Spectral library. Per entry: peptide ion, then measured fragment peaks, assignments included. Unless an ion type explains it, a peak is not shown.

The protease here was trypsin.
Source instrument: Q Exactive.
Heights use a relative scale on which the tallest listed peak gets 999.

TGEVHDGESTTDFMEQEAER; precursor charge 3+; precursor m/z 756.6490
159.075	173	b2+
171.075	57	int(ST-H2O)
175.118	435	y1+
187.069	55	int(GE)
189.086	72	int(ST)
201.085	50	int(EA)
201.122	290	int(EV-CO)
217.080	165	int(ES)
229.116	72	int(EV)
235.106	93	int(DF-CO)
240.096	63	int(EQ-H2O)
253.092	92	int(HD)
258.108	64	int(EQ)
261.089	52	int(ME)
263.101	100	int(DF)
288.116	83	b3+
304.160	231	y2+
364.147	67	int(TDF)
375.195	461	y3+
447.683	58	b9-H2O++
496.247	73	a5+
498.205	54	b10-H2O++
504.242	466	y4+
524.240	88	b5+
606.241	78	b12-H2O++
614.288	59	y5-H2O+
615.257	289	b12++
632.296	713	y5+
639.273	102	b6+
696.282	143	b7+
743.329	102	y6-H2O+
744.317	79	y6-NH3+
761.337	999	y6+
825.330	427	b8+
892.377	915	y7+
894.369	292	b9-H2O+
912.370	102	b9+
995.403	82	b10-H2O+
1013.416	72	b10+
1039.445	415	y8+
1154.470	323	y9+
1229.491	657	b12+
1376.559	195	b13+
Probability correct: 99%

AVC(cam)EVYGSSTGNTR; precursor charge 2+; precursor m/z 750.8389
171.112	137	b2+
175.118	78	y1+
262.084	51	int(C(cam)E-CO)
290.078	488	int(C(cam)E)
331.141	236	b3+
389.147	351	int(VC(cam)E)
460.184	290	b4+
531.253	41	y5-NH3+
548.275	44	y5+
559.253	70	b5+
722.339	167	y7+
779.361	642	y8+
942.425	999	y9+
1041.494	273	y10+
1170.535	133	y11+
1330.564	128	y12+
Probability correct: 99%

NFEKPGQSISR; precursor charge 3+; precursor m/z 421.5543
158.092	156	y1-NH3+
175.118	728	y1+
234.123	468	a2+
245.091	183	b2-NH3+
245.123	142	y2-NH3+
262.150	663	y2+
283.139	218	int(PGQ)
372.701	225	y7++
375.233	320	y3+
436.747	180	y8++
462.266	999	y4+
573.296	148	y5-NH3+
630.320	174	y6-NH3+
647.344	294	y6+
727.374	140	y7-NH3+
744.400	902	y7+
Probability correct: 99%

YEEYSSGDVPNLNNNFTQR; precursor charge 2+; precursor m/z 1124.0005
175.118	51	y1+
212.101	21	int(PN)
233.090	14	int(YS-H2O)
251.101	30	int(YS)
259.091	48	int(EE)
260.086	26	int(SGD)
265.117	150	a2+
275.101	23	b2-H2O+
293.111	240	b2+
303.175	36	y2+
347.117	44	int(SSGD)
362.132	34	int(EYS-H2O)
380.143	28	int(EYS)
404.144	35	b3-H2O+
404.223	67	y3+
422.153	253	b3+
509.185	21	int(EEYS)
551.289	47	y4+
557.220	42	a4+
585.214	55	b4+
609.303	19	y10++
654.237	15	b5-H2O+
665.333	46	y5+
672.245	21	b5+
779.374	54	y6+
876.390	14	y7-NH3+
893.416	117	y7+
913.311	18	b8-H2O+
931.323	52	b8+
1006.497	50	y8+
1012.383	15	b9-H2O+
1030.387	20	b9+
1120.535	36	y9+
1200.571	94	y10-NH3+
1217.595	999	y10+
1299.636	14	y11-NH3+
1316.660	122	y11+
1431.691	39	y12+
1488.706	113	y13+
1558.698	19	y14-NH3+
1575.740	112	y14+
1645.758	17	y15-NH3+
1662.782	103	y15+
Probability correct: 99%